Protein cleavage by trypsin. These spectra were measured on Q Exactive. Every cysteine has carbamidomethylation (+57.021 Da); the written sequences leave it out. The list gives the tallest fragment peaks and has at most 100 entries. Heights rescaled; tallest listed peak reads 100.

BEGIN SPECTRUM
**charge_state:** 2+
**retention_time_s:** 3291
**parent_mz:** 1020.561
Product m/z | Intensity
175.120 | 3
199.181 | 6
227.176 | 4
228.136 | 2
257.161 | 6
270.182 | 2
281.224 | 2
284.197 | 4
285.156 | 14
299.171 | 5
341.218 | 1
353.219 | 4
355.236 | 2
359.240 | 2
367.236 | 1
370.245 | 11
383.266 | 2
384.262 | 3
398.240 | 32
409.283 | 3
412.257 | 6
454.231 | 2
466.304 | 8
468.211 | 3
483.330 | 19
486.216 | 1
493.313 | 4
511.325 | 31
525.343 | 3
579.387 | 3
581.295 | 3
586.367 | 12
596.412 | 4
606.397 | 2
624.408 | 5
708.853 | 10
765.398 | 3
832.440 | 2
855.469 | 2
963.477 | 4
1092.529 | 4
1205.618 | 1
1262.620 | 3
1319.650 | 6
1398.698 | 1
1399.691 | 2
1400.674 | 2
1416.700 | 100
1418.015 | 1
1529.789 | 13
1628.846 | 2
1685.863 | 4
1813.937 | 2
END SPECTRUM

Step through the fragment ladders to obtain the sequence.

The 2+ precursor at m/z 1020.561 corresponds to a neutral mass of 2039.107 Da.

The y series goes from the C-terminus, and its starting value is water plus a proton (19.018):
y1 175.120: +156.102 = R
y3 359.240: +184.120 = a gap consistent with A + L/I
y5 586.367: +227.127 = a gap consistent with A + R, or L/I + N, or Q + V
y7 832.440: +246.073 = a gap consistent with D + M
y8 963.477: +131.037 = M
y9 1092.529: +129.052 = E
y10 1205.618: +113.089 = L/I
y11 1262.620: +57.002 = G
y12 1319.650: +57.030 = G
y13 1416.700: +97.050 = P
y14 1529.789: +113.089 = L/I
y15 1628.846: +99.057 = V
y16 1685.863: +57.017 = G
y? 1813.937: +128.074 = a gap consistent with Q, or A + G
Final y -> MH+: 226.18 = a mass that would fit L/I + L/I

Starting from a proton (1.007), the b series reads from the N-terminus:
b2 227.176: +226.169 = a mass that would fit L/I + L/I
b3 284.197: +57.021 = G
b4 355.236: +71.039 = A
b5 412.257: +57.021 = G
b6 511.325: +99.068 = V
b7 624.408: +113.083 = L/I

Putting the steps together: [gap 226.169]GAGVLPGGLEM[gap 246.073][gap 227.127][gap 184.120]R. This is not a full sequence. L stands for leucine or isoleucine, which have the same mass.

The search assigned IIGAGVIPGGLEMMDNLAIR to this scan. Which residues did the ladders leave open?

II accounts for the 226.169 gap (calc. 226.168).
MD accounts for the 246.073 gap (calc. 246.067).
NL accounts for the 227.127 gap (calc. 227.127).
AI accounts for the 184.120 gap (calc. 184.121).
Whole peptide: calculated 2039.091 Da, measured 2039.107.

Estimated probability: 0.99
Peak labels: y_1 at 175.120 | a_2 at 199.181 | b_2 at 227.176 | NL internal at 228.136 | GVI internal at 270.182 | b_3 at 284.197 | GAGV internal at 285.156 | NLA internal at 299.171 | AGVI internal at 341.218 | b_4 at 355.236 | y_3 at 359.240 | GVIP internal at 367.236 | a_5 at 384.262 | b_5 at 412.257 | PGGLE internal at 454.231 | a_6 at 483.330 | b_6-H2O at 493.313 | b_6 at 511.325 | y_5 at 586.367 | a_7 at 596.412 | b_7-H2O at 606.397 | b_7 at 624.408 | y_13^2+ at 708.853 | y_14^2+ at 765.398 | y_7 at 832.440 | y_8 at 963.477 | y_9 at 1092.529 | y_10 at 1205.618 | y_11 at 1262.620 | y_12 at 1319.650 | y_13-H2O at 1398.698 | y_13-NH3 at 1399.691 | y_13 at 1416.700 | y_14 at 1529.789 | y_15 at 1628.846 | y_16 at 1685.863 | y_18 at 1813.937